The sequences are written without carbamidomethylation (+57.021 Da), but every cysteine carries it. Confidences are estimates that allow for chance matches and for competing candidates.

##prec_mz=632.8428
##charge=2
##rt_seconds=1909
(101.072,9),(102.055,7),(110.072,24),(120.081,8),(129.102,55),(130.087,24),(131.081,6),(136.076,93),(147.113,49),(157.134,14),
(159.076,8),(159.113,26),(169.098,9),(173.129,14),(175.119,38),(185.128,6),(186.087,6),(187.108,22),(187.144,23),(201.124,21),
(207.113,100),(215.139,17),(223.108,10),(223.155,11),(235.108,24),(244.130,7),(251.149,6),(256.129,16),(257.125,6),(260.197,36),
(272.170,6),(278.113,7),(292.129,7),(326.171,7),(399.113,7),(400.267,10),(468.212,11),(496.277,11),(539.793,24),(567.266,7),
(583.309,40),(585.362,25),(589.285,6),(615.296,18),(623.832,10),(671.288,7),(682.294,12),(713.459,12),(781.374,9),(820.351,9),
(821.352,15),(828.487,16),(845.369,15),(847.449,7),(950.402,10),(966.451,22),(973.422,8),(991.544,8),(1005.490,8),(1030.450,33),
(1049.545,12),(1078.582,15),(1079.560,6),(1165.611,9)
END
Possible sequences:
#1 VSSYDKPVELK	99%
Calculated monoisotopic mass: 1263.6711 Da; Precursor error: -0.0 ppm; Explained intensity: 46%; Bond coverage: 8 of 10; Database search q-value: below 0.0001; Species: Ectocarpus siliculosus
Assignments: 102.055 immonium E | 129.102 y1-18 | 130.087 y1-17 | 136.076 immonium Y | 147.113 y1 | 159.113 a2 | 169.098 b2-18 | 187.108 b2 | 244.130 DK internal | 256.129 b3-18 | 260.197 y2 | 326.171 PVE internal | 496.277 y8^2 | 539.793 y9^2 | 583.309 y10^2 | 585.362 y5 | 713.459 y6 | 828.487 y7 | 991.544 y8 | 1005.490 b9 | 1078.582 y9 | 1165.611 y10
Probably mixed in: AYGGAYDVM(+15.99)SSK (2+), giving 235.108 b2 | 292.129 b3 | 468.212 y4 | 845.369 y7 | 1030.450 y10

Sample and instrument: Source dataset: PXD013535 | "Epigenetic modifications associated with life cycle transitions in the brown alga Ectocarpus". The sample derives from Ectocarpus siliculosus. Sample conditions: strain: Ec32; material: histones from isolated nuclei; extract: acid-extracted histones, SDS-PAGE gel band, protease digest. The digest was prepared with trypsin. The fragmentation method was HCD, and the measurements were made on Q Exactive HF-X.